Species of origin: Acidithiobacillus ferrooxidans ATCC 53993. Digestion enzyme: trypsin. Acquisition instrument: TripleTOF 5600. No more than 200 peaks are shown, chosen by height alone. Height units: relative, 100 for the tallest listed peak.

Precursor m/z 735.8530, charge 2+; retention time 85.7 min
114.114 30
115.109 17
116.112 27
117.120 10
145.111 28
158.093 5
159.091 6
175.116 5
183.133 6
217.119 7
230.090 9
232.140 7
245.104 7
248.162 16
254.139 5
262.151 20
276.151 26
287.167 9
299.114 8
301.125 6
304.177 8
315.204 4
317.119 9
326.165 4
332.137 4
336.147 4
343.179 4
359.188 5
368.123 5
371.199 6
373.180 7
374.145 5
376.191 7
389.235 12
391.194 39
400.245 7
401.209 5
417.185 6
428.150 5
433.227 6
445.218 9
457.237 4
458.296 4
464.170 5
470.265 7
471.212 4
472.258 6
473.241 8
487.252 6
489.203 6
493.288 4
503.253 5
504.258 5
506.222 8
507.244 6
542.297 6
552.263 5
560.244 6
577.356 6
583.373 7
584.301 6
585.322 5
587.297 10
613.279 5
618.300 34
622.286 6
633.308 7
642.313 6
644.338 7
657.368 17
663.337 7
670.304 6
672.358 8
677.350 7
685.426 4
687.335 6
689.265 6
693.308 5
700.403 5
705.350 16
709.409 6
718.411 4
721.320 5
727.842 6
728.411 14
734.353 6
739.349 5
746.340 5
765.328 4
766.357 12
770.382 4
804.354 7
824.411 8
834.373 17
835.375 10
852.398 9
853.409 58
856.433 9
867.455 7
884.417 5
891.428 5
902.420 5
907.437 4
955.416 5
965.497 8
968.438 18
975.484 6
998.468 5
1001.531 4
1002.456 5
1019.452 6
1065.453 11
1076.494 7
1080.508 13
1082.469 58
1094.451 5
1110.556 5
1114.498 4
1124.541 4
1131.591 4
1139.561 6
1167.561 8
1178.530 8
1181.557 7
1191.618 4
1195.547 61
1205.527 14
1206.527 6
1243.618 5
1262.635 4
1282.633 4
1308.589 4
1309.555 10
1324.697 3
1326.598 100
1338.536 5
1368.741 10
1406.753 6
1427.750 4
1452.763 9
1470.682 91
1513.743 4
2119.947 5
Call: (+144.10)-MINDSFLDESR
Est. probability: 99%
Calculated monoisotopic mass: 1469.6942 Da
Share of listed intensity explained: 36%
Backbone bonds with an ion: 9 of 10
Source protein: Uncharacterized protein (DN052_07110, A0A2W1KTW7)
Position in protein: 1-11
Species: Acidithiobacillus ferrooxidans
Order taken from the database: S5-F6
What each peak is: 175.12 = y1 | 262.15 = y2 | 391.19 = y3 | 506.22 = y4 | 853.41 = y7 | 968.44 = y8 | 1082.47 = y9 | 1195.55 = y10 | 276.15 = b1 | 389.24 = b2 | 618.30 = b4 | 852.40 = b6 | 965.50 = b7 | 1080.51 = b8 | 158.09 = y1-NH3 | 373.18 = y3-H2O | 489.20 = y4-NH3 | 1065.45 = y9-NH3 | 1178.53 = y10-NH3 | 687.34 = b5-H2O | 824.41 = a6 | 145.11 = cleaved tag | 114.11 = reporter | 115.11 = reporter | 116.11 = reporter | 117.12 = reporter